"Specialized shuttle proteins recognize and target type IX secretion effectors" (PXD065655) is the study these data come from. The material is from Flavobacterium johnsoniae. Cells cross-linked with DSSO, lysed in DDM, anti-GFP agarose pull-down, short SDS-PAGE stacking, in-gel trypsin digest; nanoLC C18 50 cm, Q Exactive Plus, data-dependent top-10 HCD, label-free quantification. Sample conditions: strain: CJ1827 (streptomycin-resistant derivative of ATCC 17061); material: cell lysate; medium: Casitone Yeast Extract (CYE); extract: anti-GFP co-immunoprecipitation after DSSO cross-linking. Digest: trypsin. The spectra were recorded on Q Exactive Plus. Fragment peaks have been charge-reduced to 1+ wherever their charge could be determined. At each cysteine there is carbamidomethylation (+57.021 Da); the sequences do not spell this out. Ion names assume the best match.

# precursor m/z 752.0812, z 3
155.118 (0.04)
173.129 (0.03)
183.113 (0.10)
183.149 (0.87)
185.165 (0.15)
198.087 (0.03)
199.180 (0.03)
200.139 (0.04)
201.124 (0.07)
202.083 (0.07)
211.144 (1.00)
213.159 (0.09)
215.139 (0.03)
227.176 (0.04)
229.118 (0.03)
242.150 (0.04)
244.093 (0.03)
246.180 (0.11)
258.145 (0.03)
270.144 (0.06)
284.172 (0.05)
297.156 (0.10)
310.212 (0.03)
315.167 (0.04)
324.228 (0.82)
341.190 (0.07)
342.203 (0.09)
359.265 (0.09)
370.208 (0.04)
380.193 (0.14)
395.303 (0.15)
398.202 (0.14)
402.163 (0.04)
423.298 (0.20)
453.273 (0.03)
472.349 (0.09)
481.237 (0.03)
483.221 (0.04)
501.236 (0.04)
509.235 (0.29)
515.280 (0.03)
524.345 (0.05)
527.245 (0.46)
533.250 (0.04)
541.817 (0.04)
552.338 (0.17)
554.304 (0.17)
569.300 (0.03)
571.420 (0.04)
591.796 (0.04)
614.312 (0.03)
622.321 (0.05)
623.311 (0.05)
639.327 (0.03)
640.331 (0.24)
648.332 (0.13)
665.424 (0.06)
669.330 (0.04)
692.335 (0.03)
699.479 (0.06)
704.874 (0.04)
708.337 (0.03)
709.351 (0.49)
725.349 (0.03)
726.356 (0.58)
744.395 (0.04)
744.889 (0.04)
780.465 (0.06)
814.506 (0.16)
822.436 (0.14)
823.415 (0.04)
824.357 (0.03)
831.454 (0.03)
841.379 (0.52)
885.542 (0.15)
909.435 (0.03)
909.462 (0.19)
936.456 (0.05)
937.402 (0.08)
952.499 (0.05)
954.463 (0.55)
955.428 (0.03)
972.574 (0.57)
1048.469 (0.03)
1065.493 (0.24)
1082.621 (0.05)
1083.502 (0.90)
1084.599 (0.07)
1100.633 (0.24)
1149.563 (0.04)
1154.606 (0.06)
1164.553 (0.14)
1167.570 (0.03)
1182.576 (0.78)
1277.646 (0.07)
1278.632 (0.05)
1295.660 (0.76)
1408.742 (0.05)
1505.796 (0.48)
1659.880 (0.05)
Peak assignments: 246.180 y2; 359.265 y3; 472.349 y4; 571.420 y5; 699.479 y6; 814.506 y7; 885.542 y8; 972.574 y9; 1100.633 y10; 183.113 b2; 297.156 b3; 398.202 b4; 527.245 b5; 640.331 b6; 1154.606 b11; 1082.621 y10-H2O; 541.817 y10-H2O^2; 380.193 b4-H2O; 509.235 b5-H2O; 622.321 b6-H2O; 623.311 b6-NH3; 709.351 b7-H2O; 822.436 b8-H2O; 823.415 b8-NH3; 909.462 b9-H2O; 155.118 a2; 370.208 a4; 315.167 ISN internal; 402.163 GNTE internal
Proposed peptides:
  (+26)-VGNTELSISNLQSADQVLLVK	90%
Protein: T9SS sorting signal type C domain-containing protein (SAMN05444388_1341, A0A1M5WDX0); Protein positions: 426-446; Organism: Flavobacterium johnsoniae; Order not fixed by the main ion series: V1-G2, S7-L11, V20-K21